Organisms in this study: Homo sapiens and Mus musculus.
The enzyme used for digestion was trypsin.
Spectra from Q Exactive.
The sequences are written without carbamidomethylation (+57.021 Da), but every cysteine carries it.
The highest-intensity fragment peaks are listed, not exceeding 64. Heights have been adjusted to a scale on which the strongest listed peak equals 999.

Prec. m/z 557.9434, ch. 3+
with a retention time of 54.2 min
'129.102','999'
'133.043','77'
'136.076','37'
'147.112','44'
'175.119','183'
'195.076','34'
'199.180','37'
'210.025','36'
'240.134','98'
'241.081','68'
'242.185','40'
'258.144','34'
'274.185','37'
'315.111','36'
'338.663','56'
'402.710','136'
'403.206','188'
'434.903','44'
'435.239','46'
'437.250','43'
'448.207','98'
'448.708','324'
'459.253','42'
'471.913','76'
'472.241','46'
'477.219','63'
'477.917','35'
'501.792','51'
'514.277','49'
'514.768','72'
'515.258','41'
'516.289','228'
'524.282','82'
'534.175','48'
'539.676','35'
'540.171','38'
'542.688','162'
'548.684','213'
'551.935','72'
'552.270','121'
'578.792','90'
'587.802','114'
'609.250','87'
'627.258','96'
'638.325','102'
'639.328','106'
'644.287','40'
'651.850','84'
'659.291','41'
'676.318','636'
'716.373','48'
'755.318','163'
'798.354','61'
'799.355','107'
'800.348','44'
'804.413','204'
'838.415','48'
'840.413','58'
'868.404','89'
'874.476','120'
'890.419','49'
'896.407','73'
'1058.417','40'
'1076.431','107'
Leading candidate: (-17.03)-QEEKEQIKCLNNR
Confidence: 0.99
Close rivals: none
Mods: cyclisation to pyroglutamate on the N-terminus
Precursor error: +2.2 ppm
Explained intensity: 48%
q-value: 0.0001
Residues the ladder does not order: Q1-E2
Annotation:
'129.102','999' <unknown>
'133.043','77' <immonium C(cam)>
'136.076','37' <unknown>
'147.112','44' <unknown>
'175.119','183' <y1>
'195.076','34' <unknown>
'199.180','37' <unknown>
'210.025','36' <unknown>
'240.134','98' <EK-H2O internal>
'241.081','68' <b2>
'242.185','40' <IK internal>
'258.144','34' <EK internal>
'274.185','37' <unknown>
'315.111','36' <unknown>
'338.663','56' <y5 2+>
'402.710','136' <y6 2+>
'403.206','188' <y3>
'434.903','44' <y10 3+>
'435.239','46' <y10 3+ isotope>
'437.250','43' <unknown>
'448.207','98' <unknown>
'448.708','324' <unknown>
'459.253','42' <y7 2+>
'471.913','76' <unknown>
'472.241','46' <unknown>
'477.219','63' <unknown>
'477.917','35' <y11 3+>
'501.792','51' <unknown>
'514.277','49' <unknown>
'514.768','72' <y8-NH3 2+>
'515.258','41' <unknown>
'516.289','228' <y4>
'524.282','82' <unknown>
'534.175','48' <unknown>
'539.676','35' <unknown>
'540.171','38' <unknown>
'542.688','162' <unknown>
'548.684','213' <unknown>
'551.935','72' <p-H2O 3+>
'552.270','121' <p-NH3 3+>
'578.792','90' <y9-H2O 2+>
'587.802','114' <y9 2+>
'609.250','87' <b5-H2O>
'627.258','96' <b5>
'638.325','102' <unknown>
'639.328','106' <unknown>
'644.287','40' <unknown>
'651.850','84' <y10 2+>
'659.291','41' <y5-NH3>
'676.318','636' <y5>
'716.373','48' <y11 2+>
'755.318','163' <b6>
'798.354','61' <unknown>
'799.355','107' <unknown>
'800.348','44' <unknown>
'804.413','204' <y6>
'838.415','48' <unknown>
'840.413','58' <a7>
'868.404','89' <b7>
'874.476','120' <unknown>
'890.419','49' <unknown>
'896.407','73' <unknown>
'1058.417','40' <unknown>
'1076.431','107' <unknown>